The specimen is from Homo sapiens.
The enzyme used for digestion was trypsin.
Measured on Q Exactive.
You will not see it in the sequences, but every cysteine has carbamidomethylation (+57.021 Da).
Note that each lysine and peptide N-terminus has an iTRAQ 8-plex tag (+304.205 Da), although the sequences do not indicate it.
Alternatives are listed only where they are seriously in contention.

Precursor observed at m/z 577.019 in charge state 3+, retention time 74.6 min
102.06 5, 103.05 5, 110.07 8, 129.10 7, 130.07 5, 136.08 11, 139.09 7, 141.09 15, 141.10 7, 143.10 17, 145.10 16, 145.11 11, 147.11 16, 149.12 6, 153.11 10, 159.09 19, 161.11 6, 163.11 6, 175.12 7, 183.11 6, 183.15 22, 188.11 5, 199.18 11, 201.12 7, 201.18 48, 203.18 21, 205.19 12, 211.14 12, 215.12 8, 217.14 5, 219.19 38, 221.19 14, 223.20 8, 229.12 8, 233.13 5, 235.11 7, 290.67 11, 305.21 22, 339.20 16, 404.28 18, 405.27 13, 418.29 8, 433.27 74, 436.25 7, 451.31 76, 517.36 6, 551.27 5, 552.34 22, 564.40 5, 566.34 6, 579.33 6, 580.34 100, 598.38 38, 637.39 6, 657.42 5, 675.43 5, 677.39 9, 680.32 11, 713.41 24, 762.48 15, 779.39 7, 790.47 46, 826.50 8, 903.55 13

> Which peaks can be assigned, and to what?
y1: 451.31
y2: 598.38
y3: 713.41
y4: 826.50
b1: 433.27
b2: 580.34
b3: 677.39
b4: 790.47
b5: 903.55
a1: 405.27
a2: 552.34
a4: 762.48
int PI-CO: 183.15
int LD-CO: 201.12
int PI: 211.14
int LD: 229.12
intact tag: 305.21

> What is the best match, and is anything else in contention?
QFPILLDFK
Estimated probability: 0.99
Could also be: none in contention

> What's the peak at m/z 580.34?
m/z 580.34 is due to b2, that is, the first 2 residues (QF), charge 1+.

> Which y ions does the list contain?
y1, y2, y3 and y4.

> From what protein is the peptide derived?
Heparin cofactor 2 (SERPIND1, P05546), residues 229 to 237.

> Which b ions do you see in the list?
b1, b2, b3, b4 and b5.